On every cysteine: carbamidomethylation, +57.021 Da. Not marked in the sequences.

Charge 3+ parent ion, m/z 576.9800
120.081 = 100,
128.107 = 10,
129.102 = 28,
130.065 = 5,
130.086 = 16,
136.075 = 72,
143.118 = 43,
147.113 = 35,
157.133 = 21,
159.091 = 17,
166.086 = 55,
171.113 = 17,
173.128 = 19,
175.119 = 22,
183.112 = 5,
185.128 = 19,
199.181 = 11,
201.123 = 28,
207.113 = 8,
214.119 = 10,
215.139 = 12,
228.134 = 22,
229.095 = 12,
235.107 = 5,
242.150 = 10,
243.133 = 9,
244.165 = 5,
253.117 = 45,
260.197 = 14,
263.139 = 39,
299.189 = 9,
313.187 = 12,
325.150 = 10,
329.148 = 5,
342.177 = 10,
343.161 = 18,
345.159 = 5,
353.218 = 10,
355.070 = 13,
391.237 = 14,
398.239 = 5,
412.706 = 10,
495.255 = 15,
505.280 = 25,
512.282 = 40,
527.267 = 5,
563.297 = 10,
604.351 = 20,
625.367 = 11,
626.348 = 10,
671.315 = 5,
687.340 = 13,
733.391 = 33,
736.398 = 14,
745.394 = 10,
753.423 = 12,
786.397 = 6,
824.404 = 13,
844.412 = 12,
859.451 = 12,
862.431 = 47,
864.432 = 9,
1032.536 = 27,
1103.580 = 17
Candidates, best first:
1. LAVNNIAGIEEVNMIK isolated at M+1 (prob. 0.90)
Modifications: none | Theoretical neutral mass: 1726.9288 Da | Cleavages seen: 13 of 15 | Measured neutral mass: 1727.918 Da (M+1 peak) | Residues the ladder does not order: L1-A2, V3-N4
Annotated peaks: {"y1": 147.113, "y2": 260.197, "y3": 391.237, "y4": 505.280, "y5": 604.351, "y6": 733.391, "y7": 862.431, "y9": 1032.536, "y10": 1103.580, "b2": 185.128, "b4": 398.239, "b5": 512.282, "b6": 625.367, "b8": 753.423, "y1-H2O": 129.102, "y1-NH3": 130.086, "b5-NH3": 495.255, "b8-NH3": 736.398, "a2": 157.133, "int. IAG": 242.150, "int. EVN-H2O": 325.150, "int. NNI": 342.177, "int. EVN": 343.161, "int. VNM": 345.159}

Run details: Taxonomy: Homo sapiens. Experimental condition: material: cultured cells; medium: RPMI 1640 with 10% fetal calf serum. Digestion was done with trypsin. Note that fragmentation was by HCD.